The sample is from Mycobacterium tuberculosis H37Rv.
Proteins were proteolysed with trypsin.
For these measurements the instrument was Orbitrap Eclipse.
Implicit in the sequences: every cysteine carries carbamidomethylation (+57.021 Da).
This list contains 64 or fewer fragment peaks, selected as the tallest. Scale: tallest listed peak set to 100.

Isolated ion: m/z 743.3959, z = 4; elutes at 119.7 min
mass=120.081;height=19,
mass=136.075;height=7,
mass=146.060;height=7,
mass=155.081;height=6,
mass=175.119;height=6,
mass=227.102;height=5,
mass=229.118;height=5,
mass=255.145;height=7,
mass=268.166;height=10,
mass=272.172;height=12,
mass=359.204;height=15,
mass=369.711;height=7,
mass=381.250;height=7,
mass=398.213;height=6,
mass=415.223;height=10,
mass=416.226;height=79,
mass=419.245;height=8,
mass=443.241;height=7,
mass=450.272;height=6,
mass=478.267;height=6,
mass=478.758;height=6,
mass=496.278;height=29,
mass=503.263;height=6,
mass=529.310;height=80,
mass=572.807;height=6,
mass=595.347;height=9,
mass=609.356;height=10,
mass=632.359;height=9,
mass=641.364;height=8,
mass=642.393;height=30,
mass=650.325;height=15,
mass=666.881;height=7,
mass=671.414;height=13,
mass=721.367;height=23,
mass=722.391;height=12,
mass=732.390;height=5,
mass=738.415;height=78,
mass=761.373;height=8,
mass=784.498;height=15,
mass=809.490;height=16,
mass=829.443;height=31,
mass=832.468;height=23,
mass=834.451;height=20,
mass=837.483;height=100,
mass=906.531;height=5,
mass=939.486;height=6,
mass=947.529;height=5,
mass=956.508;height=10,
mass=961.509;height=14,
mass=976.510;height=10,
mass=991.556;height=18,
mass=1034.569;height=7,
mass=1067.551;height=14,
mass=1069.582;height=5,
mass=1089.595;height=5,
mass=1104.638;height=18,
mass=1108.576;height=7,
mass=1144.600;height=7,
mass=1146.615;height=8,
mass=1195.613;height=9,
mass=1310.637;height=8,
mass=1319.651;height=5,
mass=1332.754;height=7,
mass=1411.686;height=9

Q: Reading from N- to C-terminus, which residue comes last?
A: The residue is arginine (R).

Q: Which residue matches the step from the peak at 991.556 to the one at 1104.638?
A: Here the gap is 113.082, a match for leucine or isoleucine (L/I) with its residue mass of 113.084.

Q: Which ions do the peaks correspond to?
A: 175.119 (y1 +R); 272.172 (y2 +P); 359.204 (y3 +S); 416.226 (y4 +G); 529.310 (y5 +I); 642.393 (y6 +L); 832.468 (y7 +W[Trp->Kynurenin]); 961.509 (y8 +E); 1108.576 (y9 +F); 1195.613 (y10 +S); 1310.637 (y11 +D); 1411.686 (y12 +T); 1067.551 (y19^2+); 738.415 (b6); 369.711 (b6^2+); 837.483 (b7 +V); 419.245 (b7^2+); 991.556 (b9 +PG); 1104.638 (b10 +L); 1332.754 (b12 +LD); 666.881 (b12^2+); 255.145 (y2-NH3); 398.213 (y4-H2O); 761.373 (y13-H2O^2+); 809.490 (a7); 155.081 (internal-PG); 227.102 (internal-EP); 229.118 (internal-EV); 268.166 (internal-PGL); 381.250 (internal-PGLL); 496.278 (internal-PGLLD); 595.347 (internal-PGLLDV); 120.081 (imm. F)

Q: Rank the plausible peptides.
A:
#1 LREPLEVPGLLDVQTDSFEW[Trp->Kynurenin]LIGSPR (0.90)

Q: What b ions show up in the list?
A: b6, b7, b9, b10 and b12.

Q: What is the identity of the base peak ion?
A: Ion: b7. m/z: 837.483. Corresponds to the first 7 residues (LREPLEV), charge 1+.